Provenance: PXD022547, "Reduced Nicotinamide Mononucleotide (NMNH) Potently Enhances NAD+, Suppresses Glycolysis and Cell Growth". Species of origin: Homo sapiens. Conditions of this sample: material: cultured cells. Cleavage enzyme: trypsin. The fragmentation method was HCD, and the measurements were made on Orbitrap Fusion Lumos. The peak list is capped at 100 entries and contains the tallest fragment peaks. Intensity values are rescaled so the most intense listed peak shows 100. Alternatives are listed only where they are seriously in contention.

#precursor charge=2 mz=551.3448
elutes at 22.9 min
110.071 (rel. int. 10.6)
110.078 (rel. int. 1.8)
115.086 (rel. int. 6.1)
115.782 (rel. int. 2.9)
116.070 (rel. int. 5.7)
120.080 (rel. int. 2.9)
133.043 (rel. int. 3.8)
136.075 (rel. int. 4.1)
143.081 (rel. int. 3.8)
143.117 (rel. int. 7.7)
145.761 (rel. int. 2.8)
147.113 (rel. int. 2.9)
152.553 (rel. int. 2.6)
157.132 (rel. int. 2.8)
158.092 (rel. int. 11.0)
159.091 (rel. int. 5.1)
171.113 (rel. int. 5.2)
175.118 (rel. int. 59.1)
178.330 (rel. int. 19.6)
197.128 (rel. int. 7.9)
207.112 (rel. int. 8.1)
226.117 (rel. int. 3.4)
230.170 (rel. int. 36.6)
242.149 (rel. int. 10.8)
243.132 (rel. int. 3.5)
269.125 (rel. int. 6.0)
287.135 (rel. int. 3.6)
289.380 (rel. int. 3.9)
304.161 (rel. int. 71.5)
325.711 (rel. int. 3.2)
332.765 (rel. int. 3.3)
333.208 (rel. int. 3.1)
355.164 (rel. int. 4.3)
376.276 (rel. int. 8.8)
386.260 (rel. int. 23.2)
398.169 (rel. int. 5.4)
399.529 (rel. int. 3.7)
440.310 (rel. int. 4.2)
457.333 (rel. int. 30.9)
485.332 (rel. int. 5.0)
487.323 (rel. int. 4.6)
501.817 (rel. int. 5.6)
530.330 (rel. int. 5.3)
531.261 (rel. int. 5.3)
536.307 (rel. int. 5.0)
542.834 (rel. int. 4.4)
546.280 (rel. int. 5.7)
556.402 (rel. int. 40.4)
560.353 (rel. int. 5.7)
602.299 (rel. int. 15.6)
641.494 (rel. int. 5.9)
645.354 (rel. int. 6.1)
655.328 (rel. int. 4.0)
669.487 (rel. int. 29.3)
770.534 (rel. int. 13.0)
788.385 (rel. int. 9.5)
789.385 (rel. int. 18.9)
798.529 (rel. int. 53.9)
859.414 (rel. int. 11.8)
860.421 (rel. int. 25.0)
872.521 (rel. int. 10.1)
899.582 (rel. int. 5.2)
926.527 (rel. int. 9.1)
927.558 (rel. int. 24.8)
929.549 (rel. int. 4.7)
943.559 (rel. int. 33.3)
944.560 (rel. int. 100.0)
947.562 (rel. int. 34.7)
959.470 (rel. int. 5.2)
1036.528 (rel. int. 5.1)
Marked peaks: y1 +R at 175.118; y2 +E at 304.161; y4 +LE at 546.280; y5 +V at 645.354; y6^2+ +K[+229.1629] at 501.817; b2 +VK[+229.1629] at 457.333; b3 +V at 556.402; b4 +L at 669.487; b5 +E at 798.529; b6 +E at 927.558; y1-NH3 at 158.092; y2-NH3 at 287.135; b2-NH3 at 440.310; a4 at 641.494; a5 at 770.534; p-NH3^2+ at 542.834; whole tag at 230.170
ID: VK[+229.1629]VLEER
How sure: very strong
PTMs: a TMT 6/10/11-plex tag on K2; Molecular formula: C46[13C]4H89N12[15N]O14; Calculated monoisotopic mass: 1100.6756 Da; Explained intensity: 44%; Backbone bonds with an ion: 6 of 6; Source protein: Nuclear mitotic apparatus protein 1 (NUMA1, Q14980); Protein's organism: Homo sapiens; Precursor neutral mass: 1100.675 Da